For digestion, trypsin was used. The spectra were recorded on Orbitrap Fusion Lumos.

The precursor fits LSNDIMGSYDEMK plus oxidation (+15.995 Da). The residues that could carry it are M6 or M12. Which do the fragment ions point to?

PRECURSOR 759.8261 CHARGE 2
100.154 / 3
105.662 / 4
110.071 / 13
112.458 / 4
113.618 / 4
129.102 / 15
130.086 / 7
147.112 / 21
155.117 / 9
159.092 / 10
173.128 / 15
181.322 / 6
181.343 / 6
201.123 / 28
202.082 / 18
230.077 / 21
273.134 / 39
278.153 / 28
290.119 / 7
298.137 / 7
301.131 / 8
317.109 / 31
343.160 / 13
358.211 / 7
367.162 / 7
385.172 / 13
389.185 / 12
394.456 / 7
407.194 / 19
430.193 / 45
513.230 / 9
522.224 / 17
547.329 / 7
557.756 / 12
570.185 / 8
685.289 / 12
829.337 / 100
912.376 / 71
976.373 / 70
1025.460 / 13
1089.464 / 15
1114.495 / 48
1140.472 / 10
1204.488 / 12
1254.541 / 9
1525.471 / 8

M6 fits y2 at 278.153, y3 at 407.194 and y7 at 829.337; the alternative, M12, fails to. The peptide is LSNDIM[+15.9949]GSYDEMK, with the modification on M6.

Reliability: 0.99
Assignments: 147.112 y1 | 278.153 y2 | 407.194 y3 | 522.224 y4 | 685.289 y5 | 829.337 y7 | 976.373 y8 | 1089.464 y9 | 1204.488 y10 | 201.123 b2 | 430.193 b4 | 129.102 y1-H2O | 130.086 y1-NH3 | 389.185 y3-H2O | 912.376 y8-CH4SO | 1025.460 y9-CH4SO | 298.137 b3-NH3 | 173.128 a2 | 202.082 int. SN | 230.077 int. ND | 317.109 int. SND | 343.160 int. NDI